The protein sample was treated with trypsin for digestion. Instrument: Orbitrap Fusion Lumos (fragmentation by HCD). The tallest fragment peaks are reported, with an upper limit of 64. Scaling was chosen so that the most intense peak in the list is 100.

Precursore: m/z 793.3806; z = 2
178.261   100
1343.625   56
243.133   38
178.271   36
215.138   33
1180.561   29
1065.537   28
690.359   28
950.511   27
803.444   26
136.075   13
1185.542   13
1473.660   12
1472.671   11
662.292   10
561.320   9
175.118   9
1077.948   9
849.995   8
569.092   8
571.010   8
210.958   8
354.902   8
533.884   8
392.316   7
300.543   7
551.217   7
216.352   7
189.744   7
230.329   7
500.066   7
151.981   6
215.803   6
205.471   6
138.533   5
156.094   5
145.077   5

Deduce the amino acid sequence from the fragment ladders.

The precursor ion (m/z 793.3806, charge 2+) has a neutral mass of 1584.747 Da.

y-ion series, C-terminus onward, starting at 19.018 (water plus a proton):
y1 175.118: +156.100 = R
y? 561.320: +386.202 = residues left unassigned
y? 690.359: +129.039 = E
y? 803.444: +113.085 = L/I
y? 950.511: +147.067 = F
y? 1065.537: +115.026 = D
y? 1180.561: +115.024 = D
y? 1343.625: +163.064 = Y
y? 1472.671: +129.046 = E
Beyond the last y ion, up to the whole peptide (MH+): 113.08 = L/I

That gives LEYDDFLE(386.202 Da)R; these steps do not settle the rest. Leu and Ile weigh the same, so both are written L.

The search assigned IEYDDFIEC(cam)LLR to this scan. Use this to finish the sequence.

- C(cam)LL: calculated 386.199, observed 386.202
Peptide mass: 1584.749 Da (calculated).

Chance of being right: 99%
Peaks accounted for: 136.075 is immonium Y; 175.118 is y1; 215.138 is a2; 243.133 is b2; 561.320 is y4; 690.359 is y5; 803.444 is y6; 950.511 is y7; 1065.537 is y8; 1180.561 is y9; 1343.625 is y10; 1472.671 is y11